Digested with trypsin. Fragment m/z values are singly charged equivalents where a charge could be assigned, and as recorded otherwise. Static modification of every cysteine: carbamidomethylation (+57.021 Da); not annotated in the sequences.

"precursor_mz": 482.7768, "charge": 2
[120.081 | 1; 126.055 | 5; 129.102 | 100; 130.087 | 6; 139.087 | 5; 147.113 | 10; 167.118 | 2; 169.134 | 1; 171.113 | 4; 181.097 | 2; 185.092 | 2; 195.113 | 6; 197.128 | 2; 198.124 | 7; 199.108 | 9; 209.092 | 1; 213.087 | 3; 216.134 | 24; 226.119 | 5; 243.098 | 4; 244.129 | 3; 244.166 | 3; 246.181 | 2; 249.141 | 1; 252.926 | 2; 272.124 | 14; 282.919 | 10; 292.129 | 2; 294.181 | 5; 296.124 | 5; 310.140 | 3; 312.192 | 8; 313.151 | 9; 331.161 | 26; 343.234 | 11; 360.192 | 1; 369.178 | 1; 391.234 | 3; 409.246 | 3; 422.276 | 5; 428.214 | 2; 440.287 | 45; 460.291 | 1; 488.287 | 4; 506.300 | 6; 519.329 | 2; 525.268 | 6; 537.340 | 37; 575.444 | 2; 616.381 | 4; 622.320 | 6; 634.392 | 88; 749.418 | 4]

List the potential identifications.
SKDPPPPVK (0.99)

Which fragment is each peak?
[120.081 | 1 [none]; 126.055 | 5 [none]; 129.102 | 100 [y1-H2O]; 130.087 | 6 [y1-NH3]; 139.087 | 5 [none]; 147.113 | 10 [y1]; 167.118 | 2 [int PP-CO]; 169.134 | 1 [int PV-CO]; 171.113 | 4 [none]; 181.097 | 2 [none]; 185.092 | 2 [int DP-CO]; 195.113 | 6 [int PP]; 197.128 | 2 [int PV]; 198.124 | 7 [b2-H2O]; 199.108 | 9 [b2-NH3]; 209.092 | 1 [none]; 213.087 | 3 [int DP]; 216.134 | 24 [b2]; 226.119 | 5 [none]; 243.098 | 4 [none]; 244.129 | 3 [int KD]; 244.166 | 3 [none]; 246.181 | 2 [y2]; 249.141 | 1 [none]; 252.926 | 2 [none]; 272.124 | 14 [none]; 282.919 | 10 [none]; 292.129 | 2 [none]; 294.181 | 5 [int PPV]; 296.124 | 5 [none]; 310.140 | 3 [int DPP]; 312.192 | 8 [none]; 313.151 | 9 [b3-H2O]; 331.161 | 26 [b3]; 343.234 | 11 [y3]; 360.192 | 1 [b7^2+]; 369.178 | 1 [none]; 391.234 | 3 [int PPPV]; 409.246 | 3 [none]; 422.276 | 5 [y4-H2O]; 428.214 | 2 [b4]; 440.287 | 45 [y4]; 460.291 | 1 [none]; 488.287 | 4 [int PPPPV]; 506.300 | 6 [none]; 519.329 | 2 [none]; 525.268 | 6 [b5]; 537.340 | 37 [y5]; 575.444 | 2 [none]; 616.381 | 4 [none]; 622.320 | 6 [b6]; 634.392 | 88 [y6]; 749.418 | 4 [y7]]

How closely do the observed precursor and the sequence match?
The error is +0.1 ppm relative to the theoretical m/z of 482.7767.

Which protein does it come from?
Importin subunit alpha (LOC126912176, A0A2H1V517, Spodoptera frugiperda), residues 227 to 235; number of other genes with the same peptide: 1.

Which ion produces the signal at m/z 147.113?
m/z 147.113 is labelled y1, which refers to the last residue (K), charge 1+.